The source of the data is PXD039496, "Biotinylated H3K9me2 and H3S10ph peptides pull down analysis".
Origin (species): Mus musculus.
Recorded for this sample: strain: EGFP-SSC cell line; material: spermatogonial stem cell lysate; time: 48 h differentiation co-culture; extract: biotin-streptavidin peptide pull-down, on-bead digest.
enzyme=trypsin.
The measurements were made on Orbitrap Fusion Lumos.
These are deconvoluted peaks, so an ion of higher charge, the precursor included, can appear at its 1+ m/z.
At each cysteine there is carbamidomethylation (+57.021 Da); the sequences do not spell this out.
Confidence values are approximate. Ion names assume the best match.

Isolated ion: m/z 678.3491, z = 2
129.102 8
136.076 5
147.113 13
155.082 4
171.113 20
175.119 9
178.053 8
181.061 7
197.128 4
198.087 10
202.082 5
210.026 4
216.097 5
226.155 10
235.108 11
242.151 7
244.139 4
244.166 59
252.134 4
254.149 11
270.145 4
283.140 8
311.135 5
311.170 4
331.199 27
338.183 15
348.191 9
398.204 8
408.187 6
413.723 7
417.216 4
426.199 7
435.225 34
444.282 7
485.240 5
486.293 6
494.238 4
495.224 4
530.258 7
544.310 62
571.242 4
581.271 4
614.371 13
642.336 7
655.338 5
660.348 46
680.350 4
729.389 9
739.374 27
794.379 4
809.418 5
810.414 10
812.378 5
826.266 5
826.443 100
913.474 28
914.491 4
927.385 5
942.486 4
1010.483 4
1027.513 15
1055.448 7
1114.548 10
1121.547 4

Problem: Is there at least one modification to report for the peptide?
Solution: No, none to report.

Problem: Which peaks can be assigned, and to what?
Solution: 129.102: y1-H2O | 147.113: y1 | 155.082: internal-PG | 171.113: b2 | 198.087: internal-GAS-H2O | 202.082: internal-SN | 216.097: internal-GAS | 242.151: b3 | 283.140: internal-PGQ | 311.170: b4-H2O | 398.204: internal-PNSV | 413.723: y8^2 | 426.199: b5-NH3 | 494.238: internal-PGQPN | 530.258: b6 | 544.310: y5 | 581.271: internal-PGQPNS | 655.338: y6-NH3 | 729.389: y7 | 794.379: b9-H2O | 809.418: y8-NH3 | 826.443: y8 | 913.474: y9 | 1010.483: y10-NH3 | 1027.513: y10 | 1114.548: y11

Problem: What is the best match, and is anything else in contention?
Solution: LGASNSPGQPNSVK (0.99)